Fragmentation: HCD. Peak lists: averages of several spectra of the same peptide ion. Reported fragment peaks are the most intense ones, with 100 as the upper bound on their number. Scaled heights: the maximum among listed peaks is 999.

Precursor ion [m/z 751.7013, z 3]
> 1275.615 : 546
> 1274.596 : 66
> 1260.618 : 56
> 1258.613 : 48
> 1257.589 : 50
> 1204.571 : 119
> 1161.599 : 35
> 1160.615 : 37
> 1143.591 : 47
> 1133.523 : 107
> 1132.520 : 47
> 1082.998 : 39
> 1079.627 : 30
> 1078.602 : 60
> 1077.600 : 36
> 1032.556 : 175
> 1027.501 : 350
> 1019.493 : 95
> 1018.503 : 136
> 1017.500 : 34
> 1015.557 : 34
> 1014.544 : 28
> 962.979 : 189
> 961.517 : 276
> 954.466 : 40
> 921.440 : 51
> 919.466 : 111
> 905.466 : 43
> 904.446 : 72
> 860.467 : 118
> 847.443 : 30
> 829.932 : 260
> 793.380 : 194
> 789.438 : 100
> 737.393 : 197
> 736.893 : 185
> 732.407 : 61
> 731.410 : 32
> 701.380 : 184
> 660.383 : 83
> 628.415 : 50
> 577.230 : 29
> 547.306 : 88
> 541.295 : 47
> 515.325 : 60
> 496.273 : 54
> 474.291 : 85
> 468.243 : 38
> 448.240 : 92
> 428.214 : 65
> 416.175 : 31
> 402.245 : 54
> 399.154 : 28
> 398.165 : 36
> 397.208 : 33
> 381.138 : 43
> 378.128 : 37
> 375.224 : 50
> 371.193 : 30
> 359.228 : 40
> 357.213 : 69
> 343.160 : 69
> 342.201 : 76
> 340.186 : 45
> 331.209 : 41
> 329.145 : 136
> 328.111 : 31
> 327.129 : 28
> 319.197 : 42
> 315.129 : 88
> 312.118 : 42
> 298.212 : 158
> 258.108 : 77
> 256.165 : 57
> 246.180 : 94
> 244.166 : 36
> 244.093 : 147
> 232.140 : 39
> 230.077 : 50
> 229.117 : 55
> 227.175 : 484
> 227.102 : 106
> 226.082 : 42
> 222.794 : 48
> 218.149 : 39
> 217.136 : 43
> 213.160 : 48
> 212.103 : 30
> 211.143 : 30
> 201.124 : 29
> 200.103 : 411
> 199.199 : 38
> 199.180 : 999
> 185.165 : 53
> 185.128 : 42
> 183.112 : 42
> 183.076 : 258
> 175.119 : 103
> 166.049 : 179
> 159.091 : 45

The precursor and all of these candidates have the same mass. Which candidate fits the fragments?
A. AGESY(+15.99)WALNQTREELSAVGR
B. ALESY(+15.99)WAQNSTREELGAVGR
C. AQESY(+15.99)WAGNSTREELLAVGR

C
Matched b and y ions: 8 for A, 6 for B and 15 for C.

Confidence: confident, 99%
Marked peaks: imm W (159.091); y1 (175.119); b2-NH3 (183.076); b2 (200.103); y2 (232.140); internal LLA (298.212); b3-NH3 (312.118); b3 (329.145); y3 (331.209); b4-H2O (398.165); b4-NH3 (399.154); y4 (402.245); b4 (416.175); y5 (515.325); b5-H2O (577.230); y6 (628.415); y13^2 (701.380); y14^2 (736.893); y14^2 isotope (737.393); y15^2 (829.932); y16^2 (919.466); y17-NH3^2 (954.466); y17^2 (962.979); y18-H2O^2 (1018.503); y18^2 (1027.501)